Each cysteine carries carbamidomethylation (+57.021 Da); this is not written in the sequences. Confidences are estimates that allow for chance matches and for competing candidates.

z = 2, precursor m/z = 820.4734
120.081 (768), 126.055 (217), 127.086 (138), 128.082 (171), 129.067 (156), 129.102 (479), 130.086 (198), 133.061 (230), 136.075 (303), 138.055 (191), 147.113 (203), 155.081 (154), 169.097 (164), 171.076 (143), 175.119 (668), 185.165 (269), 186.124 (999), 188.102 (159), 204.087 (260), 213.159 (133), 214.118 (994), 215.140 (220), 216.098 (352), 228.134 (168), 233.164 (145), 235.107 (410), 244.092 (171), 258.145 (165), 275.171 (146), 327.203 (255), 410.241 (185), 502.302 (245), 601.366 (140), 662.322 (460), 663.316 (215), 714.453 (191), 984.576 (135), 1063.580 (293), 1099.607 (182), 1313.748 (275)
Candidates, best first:
1. NVITLDNGVLVQVQK (very strong, 99%)
Modifications: none; Monoisotopic mass: 1638.9305 Da; Mass error: +1.1 ppm; Share of listed intensity explained: 42%; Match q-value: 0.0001; Organism: Taeniopygia guttata; Precursor neutral mass: 1638.932 Da; Stretches of unproven order: N1-V2, T4-L5, N7-V9, Q12-V13
Annotated peaks: 147.113: y1 +K, 275.171: y2 +Q, 502.302: y4 +QV, 601.366: y5 +V, 714.453: y6 +L, 984.576: y9 +NGV, 1099.607: y10 +D, 1313.748: y12 +TL, 214.118: b2 +NV, 327.203: b3 +I, 129.102: y1-H2O, 130.086: y1-NH3, 258.145: y2-NH3, 410.241: b4-H2O, 186.124: a2

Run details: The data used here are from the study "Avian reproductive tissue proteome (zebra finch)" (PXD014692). The material is from Taeniopygia guttata. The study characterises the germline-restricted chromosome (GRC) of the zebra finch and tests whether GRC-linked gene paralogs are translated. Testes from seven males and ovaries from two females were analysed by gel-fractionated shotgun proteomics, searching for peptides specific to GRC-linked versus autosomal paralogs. Sample conditions: run type: fraction series; extract: RIPA buffer protein extract, SDS-PAGE in-gel tryptic digest. The protease used was trypsin. Instrument and fragmentation method: Q Exactive, HCD.